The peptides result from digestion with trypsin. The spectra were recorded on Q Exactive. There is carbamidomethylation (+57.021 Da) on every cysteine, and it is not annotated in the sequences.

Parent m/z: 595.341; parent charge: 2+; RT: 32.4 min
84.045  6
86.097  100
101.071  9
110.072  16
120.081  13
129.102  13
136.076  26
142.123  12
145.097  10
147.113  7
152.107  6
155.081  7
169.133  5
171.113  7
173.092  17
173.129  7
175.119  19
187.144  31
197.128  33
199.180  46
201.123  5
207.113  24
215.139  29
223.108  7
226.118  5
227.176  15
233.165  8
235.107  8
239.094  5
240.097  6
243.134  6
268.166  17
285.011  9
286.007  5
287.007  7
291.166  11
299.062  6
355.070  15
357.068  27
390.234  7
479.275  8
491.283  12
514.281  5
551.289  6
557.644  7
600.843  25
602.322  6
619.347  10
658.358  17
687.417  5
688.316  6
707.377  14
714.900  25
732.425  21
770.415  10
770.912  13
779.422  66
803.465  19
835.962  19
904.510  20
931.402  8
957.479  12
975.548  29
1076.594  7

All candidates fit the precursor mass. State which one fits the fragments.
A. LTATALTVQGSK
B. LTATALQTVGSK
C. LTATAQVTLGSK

LTATALQTVGSK, option B.

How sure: confident, 99%
Marked peaks: {"84.045": "Imm-Q-NH3", "86.097": "Imm-L/I", "101.071": "Imm-Q", "129.102": "y1-H2O+", "147.113": "y1+", "187.144": "a2+", "197.128": "b2-H2O+", "215.139": "b2+", "268.166": "b3-H2O+", "291.166": "y3+", "390.234": "y4+", "479.275": "y10-H2O++", "491.283": "y5+", "619.347": "y6+", "732.425": "y7+", "803.465": "y8+", "904.510": "y9+", "975.548": "y10+", "1076.594": "y11+"}